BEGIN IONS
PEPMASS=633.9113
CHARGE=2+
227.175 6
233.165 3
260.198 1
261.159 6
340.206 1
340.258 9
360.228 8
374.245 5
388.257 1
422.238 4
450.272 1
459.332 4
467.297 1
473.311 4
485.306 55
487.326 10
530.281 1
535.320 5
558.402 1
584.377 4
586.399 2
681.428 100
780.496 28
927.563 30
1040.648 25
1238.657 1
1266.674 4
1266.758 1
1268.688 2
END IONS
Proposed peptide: IIIFVPVPQLK [99%]
Mods: none
Formula: C64H107N13O13
Theoretical neutral mass: 1265.8111 Da
Error: -2.4 ppm
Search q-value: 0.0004
Stretches of unproven order: L10-K11
Fragment annotation:
227.175: b2
233.165: IF-28 internal
260.198: y2
261.159: IF internal
340.258: b3
360.228: IFV internal
374.245: IIF internal
388.257: y3
422.238: PVPQ internal
459.332: a4
467.297: y4-18
473.311: IIFV internal
485.306: y4
487.326: b4
535.320: PVPQL internal
558.402: a5
584.377: y5
586.399: b5
681.428: y6
780.496: y7
927.563: y8
1040.648: y9

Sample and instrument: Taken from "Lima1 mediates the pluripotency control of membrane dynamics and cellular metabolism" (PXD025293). Sample origin: Mus musculus. Cleaved with trypsin. The mass spectrometer used for acquisition was timsTOF Pro. The software merged each recognised isotope cluster into one peak at charge 1.